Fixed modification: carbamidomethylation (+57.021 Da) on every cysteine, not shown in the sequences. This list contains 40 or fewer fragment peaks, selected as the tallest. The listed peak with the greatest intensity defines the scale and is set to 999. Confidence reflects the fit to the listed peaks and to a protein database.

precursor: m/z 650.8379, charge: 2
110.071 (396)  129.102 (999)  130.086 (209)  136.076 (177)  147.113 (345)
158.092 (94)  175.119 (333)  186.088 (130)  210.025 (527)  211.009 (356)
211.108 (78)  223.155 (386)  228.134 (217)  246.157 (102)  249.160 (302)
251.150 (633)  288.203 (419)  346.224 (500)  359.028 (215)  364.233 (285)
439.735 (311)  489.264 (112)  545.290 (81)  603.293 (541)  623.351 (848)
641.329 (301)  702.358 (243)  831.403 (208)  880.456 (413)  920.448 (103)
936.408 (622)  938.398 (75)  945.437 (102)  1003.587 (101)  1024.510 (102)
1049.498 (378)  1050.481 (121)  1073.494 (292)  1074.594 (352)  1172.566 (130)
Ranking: {"KVQNEVPMEAR": "99%"}
Molecular formula: C54H93N17O18S; Matched intensity: 17%; Stretches of unproven order: P7-E9
Assignments: 175.119: y1, 246.157: y2, 603.293: y5, 702.358: y6, 831.403: y7, 945.437: y8, 1073.494: y9, 1172.566: y10, 158.092: y1-NH3

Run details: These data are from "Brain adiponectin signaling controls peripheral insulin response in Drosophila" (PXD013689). The origin of the sample is Drosophila melanogaster. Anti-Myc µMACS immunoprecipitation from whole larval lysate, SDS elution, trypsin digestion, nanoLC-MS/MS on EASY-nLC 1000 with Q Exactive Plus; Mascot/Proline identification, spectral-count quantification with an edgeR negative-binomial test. enzyme=trypsin.